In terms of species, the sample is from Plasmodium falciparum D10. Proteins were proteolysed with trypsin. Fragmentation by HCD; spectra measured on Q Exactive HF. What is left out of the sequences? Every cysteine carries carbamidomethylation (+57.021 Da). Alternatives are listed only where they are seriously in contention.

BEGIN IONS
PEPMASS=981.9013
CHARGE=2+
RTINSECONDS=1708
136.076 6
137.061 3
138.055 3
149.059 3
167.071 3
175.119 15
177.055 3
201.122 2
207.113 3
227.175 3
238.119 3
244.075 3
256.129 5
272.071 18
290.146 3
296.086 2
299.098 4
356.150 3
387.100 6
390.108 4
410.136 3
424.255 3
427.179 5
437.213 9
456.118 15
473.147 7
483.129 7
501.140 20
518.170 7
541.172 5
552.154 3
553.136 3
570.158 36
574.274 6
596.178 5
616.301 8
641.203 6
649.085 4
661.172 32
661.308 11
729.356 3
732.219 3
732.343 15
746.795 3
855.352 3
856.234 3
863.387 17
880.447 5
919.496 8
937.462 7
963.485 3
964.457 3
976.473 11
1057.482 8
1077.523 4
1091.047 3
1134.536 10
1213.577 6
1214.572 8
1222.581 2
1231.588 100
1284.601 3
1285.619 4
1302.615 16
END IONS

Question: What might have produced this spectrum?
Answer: (pyro)-QCDNCAPGTLMASHFDR, very high, 99%

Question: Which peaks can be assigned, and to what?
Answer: y1+ (175.119), internal PGT-H2O (238.119), a2+ (244.075), internal PGT (256.129), b2+ (272.071), y2+ (290.146), b3+ (387.100), internal CDN (390.108), internal MASH (427.179), y3+ (437.213), a4+ (473.147), b4-H2O+ (483.129), b4+ (501.140), y4+ (574.274), y11++ (616.301), b5+ (661.172), y5+ (661.308), b6+ (732.219), y6+ (732.343), y7+ (863.387), y8+ (976.473), y9+ (1077.523), y10+ (1134.536), y11-H2O+ (1213.577), y11-NH3+ (1214.572), y11+ (1231.588), y12-H2O+ (1284.601), y12-NH3+ (1285.619), y12+ (1302.615)

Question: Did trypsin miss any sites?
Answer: None present.

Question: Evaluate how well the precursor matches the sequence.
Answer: We calculate m/z 981.8982, so the error is +3.2 ppm.